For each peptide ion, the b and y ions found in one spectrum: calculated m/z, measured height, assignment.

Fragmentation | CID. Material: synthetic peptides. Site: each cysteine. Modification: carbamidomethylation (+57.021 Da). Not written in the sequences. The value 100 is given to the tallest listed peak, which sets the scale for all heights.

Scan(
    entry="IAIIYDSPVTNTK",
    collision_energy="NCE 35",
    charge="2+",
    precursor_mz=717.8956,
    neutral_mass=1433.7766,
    masses=[248.160, 298.213, 362.203, 411.297, 463.251, 512.751, 562.320, 569.293, 574.360, 625.835, 659.372, 661.354, 689.387, 746.404, 776.419, 861.431, 873.472, 972.540, 1024.495, 1073.588, 1137.579, 1187.631, 1250.663, 1288.678, 1321.700],
    heights=[2, 22, 4, 18, 13, 2, 1, 4, 16, 26, 22, 4, 23, 35, 10, 52, 1, 12, 100, 5, 40, 6, 6, 4, 1],
    assignment=["y2", "b3", "y3", "b4", "y4", "y9++", "y5", "y10++", "b5", "y11++", "y6", "y12++", "b6", "y7", "b7", "y8", "b8", "b9", "y9", "b10", "y10", "b11", "y11", "b12", "y12"]
)

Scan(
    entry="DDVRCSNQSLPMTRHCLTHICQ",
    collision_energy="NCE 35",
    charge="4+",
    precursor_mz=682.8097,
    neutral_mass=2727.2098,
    masses=[231.061, 279.129, 307.107, 330.130, 356.829, 367.150, 386.195, 408.862, 420.191, 424.172, 442.545, 466.210, 486.225, 486.231, 531.717, 554.256, 556.271, 557.250, 585.281, 588.259, 599.942, 627.968, 636.786, 646.261, 653.286, 658.298, 663.314, 665.982, 702.306, 728.834, 733.293, 748.336, 770.349, 771.382, 777.360, 800.370, 833.902, 847.336, 861.388, 871.735, 877.418, 899.410, 931.412, 941.448, 975.395, 979.425, 998.469, 1062.427, 1068.471, 1086.491, 1175.511, 1224.573, 1249.585, 1272.564, 1325.620, 1403.604, 1456.661],
    heights=[1, 1, 1, 1, 1, 1, 1, 1, 1, 1, 1, 1, 1, 1, 7, 1, 1, 4, 1, 5, 1, 2, 1, 4, 1, 2, 1, 3, 1, 1, 1, 1, 4, 2, 100, 2, 11, 2, 8, 1, 15, 1, 1, 3, 1, 1, 1, 2, 1, 1, 3, 1, 1, 1, 1, 1, 1],
    assignment=["b2", "y4++", "y2", "b3", "y8+++", "b6++", "y6++", "y9+++", "y3", "b7++", "y10+++", "y7++", "y11+++", "b4", "b9++", "b14+++", "y13+++", "y4", "y14+++", "b10++", "b15+++", "y15+++", "b11++", "b5", "b16+++", "y5", "y10++", "y16+++", "b12++", "y11++", "b6", "y18+++", "b19+++", "y6", "y12++", "y19+++", "y13++", "b7", "b21+++", "y21+++", "y14++", "b15++", "y7", "y15++", "b8", "b16++", "y16++", "b9", "y8", "b18++", "b10", "y9", "y20++", "b11", "y10", "b12", "y11"]
)

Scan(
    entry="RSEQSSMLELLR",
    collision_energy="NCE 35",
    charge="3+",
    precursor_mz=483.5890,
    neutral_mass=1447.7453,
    masses=[175.119, 187.095, 201.147, 244.140, 251.124, 265.668, 288.203, 294.640, 322.211, 338.156, 373.183, 387.731, 401.287, 403.677, 431.247, 460.219, 474.763, 501.242, 524.740, 530.330, 538.792, 581.282, 588.274, 603.313, 637.824, 643.414, 646.829, 675.306, 774.454, 806.346, 861.486, 919.430, 948.518, 1048.473, 1161.557],
    heights=[12, 1, 3, 2, 2, 3, 36, 5, 42, 8, 2, 18, 43, 29, 11, 100, 38, 5, 46, 87, 1, 52, 8, 9, 32, 72, 1, 26, 17, 38, 4, 4, 1, 3, 1],
    assignment=["y1", "b3++", "y3++", "b2", "b4++", "y4++", "y2", "b5++", "y5++", "b6++", "b3", "y6++", "y3", "b7++", "y7++", "b8++", "y8++", "b4", "b9++", "y4", "y9++", "b10++", "b5", "y10++", "b11++", "y5", "y11++", "b6", "y6", "b7", "y7", "b8", "y8", "b9", "b10"]
)

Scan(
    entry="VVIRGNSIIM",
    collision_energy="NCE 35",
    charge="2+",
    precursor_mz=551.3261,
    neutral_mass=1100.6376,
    masses=[199.144, 263.142, 263.179, 312.228, 320.200, 363.716, 420.259, 452.258, 463.258, 468.329, 476.801, 501.792, 525.351, 577.301, 634.323, 639.394, 726.426, 790.424, 839.510, 903.508, 952.594, 1002.576],
    heights=[5, 29, 29, 1, 1, 1, 24, 4, 15, 26, 92, 7, 5, 2, 2, 4, 7, 2, 100, 14, 40, 1],
    assignment=["b2", "y2", "b5++", "b3", "b6++", "b7++", "b8++", "y8++", "y4", "b4", "b9++", "y9++", "b5", "y5", "y6", "b6", "b7", "y7", "b8", "y8", "b9", "y9"]
)

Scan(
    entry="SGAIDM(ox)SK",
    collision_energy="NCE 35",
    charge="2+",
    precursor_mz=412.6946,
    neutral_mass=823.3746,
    masses=[145.061, 147.113, 216.098, 234.145, 305.149, 329.182, 340.668, 369.179, 381.180, 444.209, 496.207, 591.244, 609.291, 678.276, 680.328, 737.350],
    heights=[20, 2, 43, 4, 2, 26, 22, 5, 10, 4, 100, 3, 80, 2, 35, 5],
    assignment=["b2", "y1", "b3", "y2", "y5++", "b4", "y6++", "y7++", "y3", "b5", "y4", "b6", "y5", "b7", "y6", "y7"]
)

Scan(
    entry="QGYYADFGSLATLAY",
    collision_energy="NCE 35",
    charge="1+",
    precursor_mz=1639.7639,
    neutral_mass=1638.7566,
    masses=[467.250, 538.287, 583.251, 651.371, 698.278, 738.403, 795.425, 845.346, 902.368, 942.493, 989.400, 1057.520, 1102.484, 1128.557, 1173.521, 1274.569, 1291.620, 1387.653, 1454.684, 1458.690, 1511.705],
    heights=[2, 3, 1, 2, 6, 1, 2, 6, 5, 10, 8, 6, 23, 12, 41, 26, 3, 89, 2, 100, 1],
    assignment=["y4", "y5", "b5", "y6", "b6", "y7", "y8", "b7", "b8", "y9", "b9", "y10", "b10", "y11", "b11", "b12", "y12", "b13", "y13", "b14", "y14"]
)

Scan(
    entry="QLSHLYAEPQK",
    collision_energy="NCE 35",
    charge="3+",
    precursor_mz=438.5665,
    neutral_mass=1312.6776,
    masses=[138.089, 147.113, 186.616, 233.624, 242.150, 251.137, 275.171, 286.656, 290.166, 329.182, 368.187, 371.698, 372.224, 407.216, 424.729, 466.241, 471.738, 493.259, 501.267, 520.264, 536.775, 572.304, 579.325, 584.293, 593.317, 735.367, 742.388, 813.425, 848.451, 942.468],
    heights=[1, 4, 6, 2, 6, 2, 1, 11, 3, 1, 11, 4, 100, 3, 35, 7, 4, 6, 22, 2, 68, 91, 3, 5, 9, 28, 1, 1, 3, 1],
    assignment=["y2++", "y1", "y3++", "b4++", "b2", "y4++", "y2", "y5++", "b5++", "b3", "y6++", "b6++", "y3", "b7++", "y7++", "b4", "b8++", "y8++", "y4", "b9++", "y9++", "y5", "b5", "b10++", "y10++", "y6", "b6", "b7", "y7", "b8"]
)

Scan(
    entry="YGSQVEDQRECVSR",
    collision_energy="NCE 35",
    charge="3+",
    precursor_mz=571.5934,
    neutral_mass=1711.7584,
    masses=[175.119, 181.113, 221.092, 261.129, 262.151, 308.124, 361.219, 403.701, 436.183, 467.730, 521.250, 525.243, 535.251, 589.765, 596.765, 639.299, 650.293, 664.294, 676.780, 703.328, 726.315, 746.844, 775.355, 779.321, 907.379, 934.452, 1192.523, 1277.590],
    heights=[1, 1, 9, 1, 1, 5, 1, 4, 5, 100, 3, 17, 9, 79, 1, 55, 2, 2, 1, 31, 1, 67, 66, 18, 1, 1, 1, 1],
    assignment=["y1", "y3++", "b2", "y4++", "y2", "b3", "y3", "y6++", "b4", "y7++", "y4", "y8++", "b5", "y9++", "b10++", "y10++", "y5", "b6", "b11++", "y11++", "b12++", "y12++", "y13++", "b7", "b8", "y7", "b10", "y10"]
)

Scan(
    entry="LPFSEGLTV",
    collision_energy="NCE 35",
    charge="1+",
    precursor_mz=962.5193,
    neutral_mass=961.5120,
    masses=[332.218, 358.213, 389.239, 445.245, 518.282, 574.287, 605.314, 631.309, 744.393, 752.383, 845.440, 849.435],
    heights=[12, 7, 1, 9, 14, 40, 15, 66, 100, 10, 78, 22],
    assignment=["y3", "b3", "y4", "b4", "y5", "b5", "y6", "b6", "b7", "y7", "b8", "y8"]
)

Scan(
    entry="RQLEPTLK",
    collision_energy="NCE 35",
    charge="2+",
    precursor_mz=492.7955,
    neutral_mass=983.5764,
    masses=[147.113, 260.197, 264.150, 285.167, 294.174, 361.245, 363.201, 398.251, 419.743, 458.297, 527.294, 587.340, 624.346, 700.424, 725.394, 828.483, 838.478],
    heights=[7, 10, 1, 1, 2, 2, 4, 7, 1, 63, 100, 1, 2, 2, 44, 6, 71],
    assignment=["y1", "y2", "b4++", "b2", "y5++", "y3", "b6++", "b3", "b7++", "y4", "b4", "y5", "b5", "y6", "b6", "y7", "b7"]
)

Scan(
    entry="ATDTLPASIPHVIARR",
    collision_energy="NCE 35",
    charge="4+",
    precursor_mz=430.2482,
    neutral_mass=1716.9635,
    masses=[166.114, 172.452, 173.092, 175.119, 205.475, 258.174, 283.512, 288.119, 307.708, 321.207, 331.220, 350.217, 373.896, 376.238, 389.167, 402.257, 406.247, 424.764, 443.942, 481.306, 502.251, 515.967, 524.822, 549.649, 560.341, 599.304, 602.322, 608.867, 614.410, 665.409, 670.341, 694.383, 715.933, 751.469, 757.373, 773.447, 848.521, 870.457],
    heights=[1, 1, 8, 1, 1, 1, 7, 2, 1, 1, 1, 2, 1, 1, 4, 1, 100, 26, 16, 2, 8, 32, 9, 4, 6, 1, 1, 73, 1, 5, 1, 1, 1, 1, 1, 1, 1, 1],
    assignment=["y2++", "y4+++", "b2", "y1", "y5+++", "y4++", "y7+++", "b3", "y5++", "y8+++", "y2", "y9+++", "y10+++", "y6++", "b4", "y3", "y11+++", "y7++", "y12+++", "y8++", "b5", "y14+++", "y9++", "y15+++", "y10++", "b6", "b12++", "y11++", "y5", "y12++", "b7", "b14++", "y13++", "y6", "b8", "y14++", "y7", "b9"]
)

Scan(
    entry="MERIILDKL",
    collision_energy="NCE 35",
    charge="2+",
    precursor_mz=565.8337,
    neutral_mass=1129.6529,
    masses=[260.197, 261.090, 265.641, 301.200, 322.183, 375.224, 417.191, 435.792, 436.239, 488.308, 500.286, 500.314, 530.276, 601.392, 643.360, 714.476, 756.444, 871.471, 999.566, 999.620],
    heights=[22, 5, 1, 1, 1, 10, 12, 6, 8, 10, 18, 18, 9, 3, 48, 3, 67, 100, 9, 9],
    assignment=["y2", "b2", "b4++", "y5++", "b5++", "y3", "b3", "y7++", "b7++", "y4", "b8++", "y8++", "b4", "y5", "b5", "y6", "b6", "b7", "b8", "y8"]
)

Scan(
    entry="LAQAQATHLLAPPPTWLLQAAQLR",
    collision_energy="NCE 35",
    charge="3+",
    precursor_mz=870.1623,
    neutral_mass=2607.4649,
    masses=[244.153, 288.203, 313.187, 384.224, 400.243, 411.217, 416.262, 467.759, 487.299, 512.283, 524.301, 549.825, 558.336, 559.819, 583.320, 600.348, 608.346, 648.875, 656.872, 686.394, 697.401, 705.399, 745.928, 781.446, 799.478, 821.426, 837.988, 848.962, 894.530, 905.504, 912.562, 934.510, 962.046, 963.060, 1013.583, 1026.075, 1047.595, 1061.594, 1097.113, 1113.131, 1118.632, 1148.650, 1161.142, 1199.690, 1212.679, 1215.684, 1217.684, 1248.198, 1296.742, 1312.737, 1393.795, 1490.848, 1510.838, 1561.885],
    heights=[1, 1, 1, 1, 1, 1, 2, 1, 3, 1, 1, 1, 2, 2, 1, 1, 2, 1, 1, 3, 3, 1, 100, 11, 3, 1, 1, 1, 1, 3, 1, 1, 3, 1, 1, 3, 5, 5, 6, 1, 45, 1, 5, 1, 1, 1, 5, 1, 1, 1, 2, 2, 1, 1],
    assignment=["y4++", "y2", "b3", "b4", "y7++", "b8++", "y3", "b9++", "y4", "b5", "b10++", "y9++", "y5", "b11++", "b6", "y10++", "b12++", "y11++", "b13++", "y6", "y12++", "b14++", "y13++", "y14++", "y7", "b8", "y15++", "b16++", "y16++", "b17++", "y8", "b9", "b18++", "y17++", "y18++", "b19++", "b10", "b20++", "b21++", "y20++", "b11", "y21++", "b22++", "y10", "y22++", "b12", "b23++", "y23++", "y11", "b13", "y12", "y13", "b15", "y14"]
)